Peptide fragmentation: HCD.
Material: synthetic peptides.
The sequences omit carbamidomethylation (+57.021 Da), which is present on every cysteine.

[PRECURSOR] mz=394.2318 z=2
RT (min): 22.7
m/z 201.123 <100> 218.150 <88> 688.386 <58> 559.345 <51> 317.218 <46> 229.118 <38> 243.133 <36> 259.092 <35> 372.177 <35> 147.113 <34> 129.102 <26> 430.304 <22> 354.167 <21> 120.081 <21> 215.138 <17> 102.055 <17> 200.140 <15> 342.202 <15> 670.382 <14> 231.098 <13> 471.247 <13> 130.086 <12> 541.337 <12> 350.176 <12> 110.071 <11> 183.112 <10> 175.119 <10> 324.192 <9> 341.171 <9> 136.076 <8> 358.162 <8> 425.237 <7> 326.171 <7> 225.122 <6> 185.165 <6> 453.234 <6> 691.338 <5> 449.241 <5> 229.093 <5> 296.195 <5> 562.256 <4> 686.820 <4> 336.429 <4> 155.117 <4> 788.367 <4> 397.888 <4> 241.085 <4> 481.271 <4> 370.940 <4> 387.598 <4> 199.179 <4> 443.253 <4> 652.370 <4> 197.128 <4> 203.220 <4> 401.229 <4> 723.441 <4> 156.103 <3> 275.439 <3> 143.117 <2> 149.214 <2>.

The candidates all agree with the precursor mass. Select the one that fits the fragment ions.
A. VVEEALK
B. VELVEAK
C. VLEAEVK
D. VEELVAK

It's D: VEELVAK.

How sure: very strong
Labelled peaks: {"y1 +K": 147.113, "y2 +A": 218.150, "y3 +V": 317.218, "y4 +L": 430.304, "y5 +E": 559.345, "y6 +E": 688.386, "b2 +VE": 229.118, "b3 +E": 358.162, "b4 +L": 471.247, "y1-18": 129.102, "y1-17": 130.086, "y2-18": 200.140, "y5-18": 541.337, "y6-18": 670.382, "b4-18": 453.234, "a2": 201.123, "a4": 443.253, "internal EL-28": 215.138, "internal EL-18": 225.122, "internal EE-28": 231.098, "internal EL": 243.133, "internal EE": 259.092, "internal ELV-18": 324.192, "internal ELV": 342.202, "internal EEL-18": 354.167, "internal EEL": 372.177, "E immonium": 102.055}